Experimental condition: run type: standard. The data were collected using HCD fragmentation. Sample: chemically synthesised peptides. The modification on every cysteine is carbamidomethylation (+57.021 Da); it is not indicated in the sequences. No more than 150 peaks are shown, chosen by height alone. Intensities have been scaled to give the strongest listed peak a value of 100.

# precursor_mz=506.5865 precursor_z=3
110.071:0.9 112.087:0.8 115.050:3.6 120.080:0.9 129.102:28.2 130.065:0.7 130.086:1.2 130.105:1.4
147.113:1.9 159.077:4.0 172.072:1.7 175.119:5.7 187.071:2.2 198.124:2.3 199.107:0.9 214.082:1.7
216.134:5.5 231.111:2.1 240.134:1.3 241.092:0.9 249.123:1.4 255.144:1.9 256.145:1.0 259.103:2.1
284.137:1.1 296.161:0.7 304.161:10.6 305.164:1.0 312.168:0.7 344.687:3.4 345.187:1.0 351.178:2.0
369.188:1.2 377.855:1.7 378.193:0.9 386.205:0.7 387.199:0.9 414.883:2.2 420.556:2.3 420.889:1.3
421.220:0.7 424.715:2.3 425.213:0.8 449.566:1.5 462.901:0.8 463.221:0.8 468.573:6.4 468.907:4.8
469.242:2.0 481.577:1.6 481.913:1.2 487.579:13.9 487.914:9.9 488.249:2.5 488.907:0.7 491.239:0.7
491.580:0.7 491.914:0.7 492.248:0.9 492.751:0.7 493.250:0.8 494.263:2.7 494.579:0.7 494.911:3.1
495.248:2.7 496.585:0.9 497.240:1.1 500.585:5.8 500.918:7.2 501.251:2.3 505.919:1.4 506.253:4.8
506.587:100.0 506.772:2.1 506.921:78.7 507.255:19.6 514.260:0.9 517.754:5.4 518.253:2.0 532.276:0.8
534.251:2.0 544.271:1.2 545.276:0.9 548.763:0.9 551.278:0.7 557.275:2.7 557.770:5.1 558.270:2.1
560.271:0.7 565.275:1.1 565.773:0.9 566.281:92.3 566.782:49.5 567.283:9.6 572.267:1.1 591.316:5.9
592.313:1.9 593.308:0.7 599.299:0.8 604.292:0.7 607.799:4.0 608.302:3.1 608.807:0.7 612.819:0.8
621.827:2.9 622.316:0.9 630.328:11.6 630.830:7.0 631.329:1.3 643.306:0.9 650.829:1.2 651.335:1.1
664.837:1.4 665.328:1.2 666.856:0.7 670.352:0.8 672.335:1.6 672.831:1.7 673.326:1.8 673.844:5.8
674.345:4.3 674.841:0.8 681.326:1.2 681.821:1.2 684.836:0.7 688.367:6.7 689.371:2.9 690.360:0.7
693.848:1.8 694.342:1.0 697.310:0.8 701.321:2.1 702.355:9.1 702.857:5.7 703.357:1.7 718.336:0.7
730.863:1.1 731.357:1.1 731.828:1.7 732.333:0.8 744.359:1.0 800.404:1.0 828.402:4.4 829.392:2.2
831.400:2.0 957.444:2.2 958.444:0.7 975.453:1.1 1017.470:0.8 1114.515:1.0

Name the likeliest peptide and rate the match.
  GGGSKPWSARTEER | confident, 99%

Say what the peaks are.
112.087 (imm R-17); 115.050 (b2); 159.077 (internal-SA); 172.072 (b3); 175.119 (y1); 198.124 (internal-SK-18); 216.134 (internal-SK); 241.092 (b4-18); 256.145 (internal-PW-28); 259.103 (b4); 284.137 (internal-PW); 304.161 (y2); 305.164 (y2 13C); 369.188 (b5-18); 387.199 (b5); 424.715 (y7^2); 425.213 (y7^2 13C); 449.566 (y11^3); 468.573 (y12^3); 468.907 (y12^3 13C); 469.242 (y12^3 13C2); 487.579 (y13^3); 487.914 (y13^3 13C); 488.249 (y13^3 13C2); 500.585 (p-18^3); 500.918 (p-18^3 13C); 501.251 (p-18^3 13C2); 506.587 (p^3); 506.921 (p^3 13C); 507.255 (p^3 13C2); 517.754 (y8^2); 518.253 (y8^2 13C); 534.251 (y4); 557.275 (y9-18^2); 557.770 (y9-17^2); 558.270 (y9-17^2 13C); 566.281 (y9^2); 566.782 (y9^2 13C); 567.283 (y9^2 13C2); 607.799 (b12^2); 608.302 (b12^2 13C); 608.807 (b12^2 13C2); 630.328 (y10^2); 630.830 (y10^2 13C); 631.329 (y10^2 13C2); 664.837 (y11-18^2); 665.328 (y11-17^2); 673.326 (y5-17); 673.844 (y11^2); 674.345 (y11^2 13C); 674.841 (y11^2 13C2); 693.848 (y12-17^2); 702.355 (y12^2); 702.857 (y12^2 13C); 703.357 (y12^2 13C2); 730.863 (y13^2); 744.359 (y6-17); 800.404 (a9); 828.402 (b9); 831.400 (y7-17); 1017.470 (y8-17)